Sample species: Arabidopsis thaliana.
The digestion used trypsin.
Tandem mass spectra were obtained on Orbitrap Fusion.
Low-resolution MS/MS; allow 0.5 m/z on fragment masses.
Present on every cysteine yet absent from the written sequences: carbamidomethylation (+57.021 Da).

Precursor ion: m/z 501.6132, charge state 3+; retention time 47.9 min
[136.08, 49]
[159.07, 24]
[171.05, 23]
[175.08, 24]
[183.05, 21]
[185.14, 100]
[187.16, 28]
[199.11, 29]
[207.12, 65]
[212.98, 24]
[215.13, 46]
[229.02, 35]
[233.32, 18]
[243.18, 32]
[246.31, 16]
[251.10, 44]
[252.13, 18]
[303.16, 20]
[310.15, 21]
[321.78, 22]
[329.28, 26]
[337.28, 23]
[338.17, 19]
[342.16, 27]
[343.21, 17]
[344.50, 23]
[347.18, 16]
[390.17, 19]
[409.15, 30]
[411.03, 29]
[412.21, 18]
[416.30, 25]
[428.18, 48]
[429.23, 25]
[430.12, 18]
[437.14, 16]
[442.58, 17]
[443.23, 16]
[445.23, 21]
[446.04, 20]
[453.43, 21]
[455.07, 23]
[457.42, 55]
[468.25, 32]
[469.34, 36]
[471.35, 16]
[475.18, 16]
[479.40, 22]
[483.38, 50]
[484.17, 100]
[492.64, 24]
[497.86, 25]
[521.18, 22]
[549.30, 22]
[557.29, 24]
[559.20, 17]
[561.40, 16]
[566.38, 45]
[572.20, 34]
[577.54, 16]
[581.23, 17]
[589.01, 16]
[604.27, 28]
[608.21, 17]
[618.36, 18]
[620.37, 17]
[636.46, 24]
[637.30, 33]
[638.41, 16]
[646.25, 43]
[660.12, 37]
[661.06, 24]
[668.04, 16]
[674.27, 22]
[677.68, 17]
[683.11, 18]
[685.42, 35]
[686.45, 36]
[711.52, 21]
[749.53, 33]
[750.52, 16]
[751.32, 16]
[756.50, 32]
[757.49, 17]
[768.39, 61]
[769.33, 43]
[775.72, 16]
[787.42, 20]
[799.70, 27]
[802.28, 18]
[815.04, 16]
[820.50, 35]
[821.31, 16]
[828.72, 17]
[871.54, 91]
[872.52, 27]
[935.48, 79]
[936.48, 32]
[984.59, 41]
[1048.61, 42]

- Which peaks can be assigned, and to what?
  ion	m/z
a2+	185.14
y2+	303.16
b3+ or b6++	342.16
y7++	411.03
y8++	468.25
y4+	521.18
y5-H2O+	618.36
y5+	636.46
y11++	646.25
y6+	749.53
y6+ iso1	750.52
y7+	820.50
y7+ iso1	821.31
y8+	935.48
y8+ iso1	936.48
y9+	1048.61

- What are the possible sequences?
  IVELIDALDAM(ox)RK, probability 99%